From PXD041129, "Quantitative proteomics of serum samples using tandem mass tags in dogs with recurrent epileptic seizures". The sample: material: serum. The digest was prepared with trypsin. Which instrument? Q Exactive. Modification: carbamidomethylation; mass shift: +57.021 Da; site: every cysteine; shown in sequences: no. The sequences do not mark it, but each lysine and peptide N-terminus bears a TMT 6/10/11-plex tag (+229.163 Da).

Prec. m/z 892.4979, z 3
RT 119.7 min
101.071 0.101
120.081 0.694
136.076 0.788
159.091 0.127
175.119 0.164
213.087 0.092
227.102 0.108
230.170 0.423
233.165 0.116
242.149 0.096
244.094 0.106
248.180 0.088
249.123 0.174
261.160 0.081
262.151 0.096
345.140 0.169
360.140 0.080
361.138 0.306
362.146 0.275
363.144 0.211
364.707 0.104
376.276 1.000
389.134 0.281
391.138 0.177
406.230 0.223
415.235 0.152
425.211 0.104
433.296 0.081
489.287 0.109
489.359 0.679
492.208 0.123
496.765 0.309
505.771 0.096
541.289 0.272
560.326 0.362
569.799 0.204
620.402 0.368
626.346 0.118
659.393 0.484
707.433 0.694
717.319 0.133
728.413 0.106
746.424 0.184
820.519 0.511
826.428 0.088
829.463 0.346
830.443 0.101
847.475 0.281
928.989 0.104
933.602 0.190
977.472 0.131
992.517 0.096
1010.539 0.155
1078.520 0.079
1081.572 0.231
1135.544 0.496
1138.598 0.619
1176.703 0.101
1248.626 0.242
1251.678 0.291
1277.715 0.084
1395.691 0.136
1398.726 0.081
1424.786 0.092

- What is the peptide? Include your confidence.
  STAAVSTYAGIFTDQLLSMLK
Estimated confidence: 0.99

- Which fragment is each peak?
  imm Q = 101.071; imm F = 120.081; imm Y = 136.076; whole tag = 230.170; IF-CO internal = 233.165; QL internal = 242.149; DQ internal = 244.094; FT internal = 249.123; IF internal = 261.160; TDQ internal = 345.140; y1 = 376.276; b3 = 489.287; y2 = 489.359; FTDQ internal = 492.208; b4 = 560.326; y3 = 620.402; b5 = 659.393; y4 = 707.433; b6-H2O = 728.413; b6 = 746.424; y5 = 820.519; b7-H2O = 829.463; b7 = 847.475; y6 = 933.602; b8-H2O = 992.517; b8 = 1010.539; b9 = 1081.572; b10 = 1138.598; y8 = 1176.703; b11 = 1251.678; y10 = 1424.786

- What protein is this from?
  Apolipoprotein C-II (APOC2, P12278), residues 78 to 98.